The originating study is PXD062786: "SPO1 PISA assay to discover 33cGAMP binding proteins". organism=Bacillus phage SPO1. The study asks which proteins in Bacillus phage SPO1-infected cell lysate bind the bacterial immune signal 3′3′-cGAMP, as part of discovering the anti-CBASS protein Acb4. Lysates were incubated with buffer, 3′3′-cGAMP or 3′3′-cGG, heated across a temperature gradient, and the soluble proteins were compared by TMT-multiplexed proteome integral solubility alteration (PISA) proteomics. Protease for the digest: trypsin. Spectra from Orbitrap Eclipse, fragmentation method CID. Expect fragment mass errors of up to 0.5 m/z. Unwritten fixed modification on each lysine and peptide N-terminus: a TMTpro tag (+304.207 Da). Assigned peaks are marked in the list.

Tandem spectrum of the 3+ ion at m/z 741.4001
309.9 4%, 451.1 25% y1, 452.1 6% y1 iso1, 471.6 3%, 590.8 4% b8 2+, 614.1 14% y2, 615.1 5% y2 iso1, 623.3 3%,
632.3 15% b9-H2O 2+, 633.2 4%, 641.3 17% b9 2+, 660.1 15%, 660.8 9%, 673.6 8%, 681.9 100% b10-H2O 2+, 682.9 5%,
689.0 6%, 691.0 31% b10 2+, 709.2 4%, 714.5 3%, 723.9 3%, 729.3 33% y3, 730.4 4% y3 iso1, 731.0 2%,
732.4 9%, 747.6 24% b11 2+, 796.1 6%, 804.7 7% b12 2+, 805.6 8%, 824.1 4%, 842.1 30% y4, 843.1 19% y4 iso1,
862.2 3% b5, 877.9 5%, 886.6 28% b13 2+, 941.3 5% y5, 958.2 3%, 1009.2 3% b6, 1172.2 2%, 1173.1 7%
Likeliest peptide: ESLDIM(ox)NGTVIDYK, almost certain
Mods: oxidation on M6
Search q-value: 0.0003
Measured neutral mass: 2221.178 Da
Order not fixed by the main ion series: E1-I5, N7-G8